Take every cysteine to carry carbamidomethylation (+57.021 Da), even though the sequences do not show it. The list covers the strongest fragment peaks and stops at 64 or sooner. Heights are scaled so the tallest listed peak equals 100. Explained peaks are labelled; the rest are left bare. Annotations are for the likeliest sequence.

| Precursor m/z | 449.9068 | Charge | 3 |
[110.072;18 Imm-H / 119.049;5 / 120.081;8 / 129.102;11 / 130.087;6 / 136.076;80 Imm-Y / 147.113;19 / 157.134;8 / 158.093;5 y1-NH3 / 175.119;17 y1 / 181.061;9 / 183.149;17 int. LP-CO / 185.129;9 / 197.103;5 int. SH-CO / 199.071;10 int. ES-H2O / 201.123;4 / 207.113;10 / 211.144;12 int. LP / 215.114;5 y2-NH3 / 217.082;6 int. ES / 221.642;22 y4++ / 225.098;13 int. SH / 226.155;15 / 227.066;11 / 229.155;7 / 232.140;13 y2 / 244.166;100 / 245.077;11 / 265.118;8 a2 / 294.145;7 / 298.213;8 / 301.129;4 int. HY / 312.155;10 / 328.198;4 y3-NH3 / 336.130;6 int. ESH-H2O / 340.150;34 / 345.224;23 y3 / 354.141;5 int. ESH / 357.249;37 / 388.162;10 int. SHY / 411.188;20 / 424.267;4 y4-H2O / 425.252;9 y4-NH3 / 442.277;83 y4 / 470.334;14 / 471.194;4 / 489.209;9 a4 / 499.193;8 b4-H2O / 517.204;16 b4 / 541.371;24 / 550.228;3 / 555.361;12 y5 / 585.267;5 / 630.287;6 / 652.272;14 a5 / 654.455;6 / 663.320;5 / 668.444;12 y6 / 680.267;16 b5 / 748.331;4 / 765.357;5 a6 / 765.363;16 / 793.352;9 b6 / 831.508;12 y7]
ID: YESHYLLPLGR (very strong, 99%)
Monoisotopic mass: 1346.6983 Da | Precursor error: +0.2 ppm | Backbone bonds with an ion: 7 of 10 | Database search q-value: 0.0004 | Precursor neutral mass: 1346.699 Da

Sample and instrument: Organisms in this study: Spodoptera frugiperda and Trichoplusia ni. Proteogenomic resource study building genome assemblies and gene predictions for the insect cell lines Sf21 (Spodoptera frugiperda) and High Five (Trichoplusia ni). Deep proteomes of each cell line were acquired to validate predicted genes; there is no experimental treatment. Sample conditions: strain: Sf21; material: cells; extract: tryptic peptides, high pH reversed-phase prefractionated; method: MaxQuant Andromeda peak list, HCD FTMS. Peptides were produced with trypsin as the protease. The peak lists were processed by MaxQuant, which moves fragments of known charge to their 1+ m/z.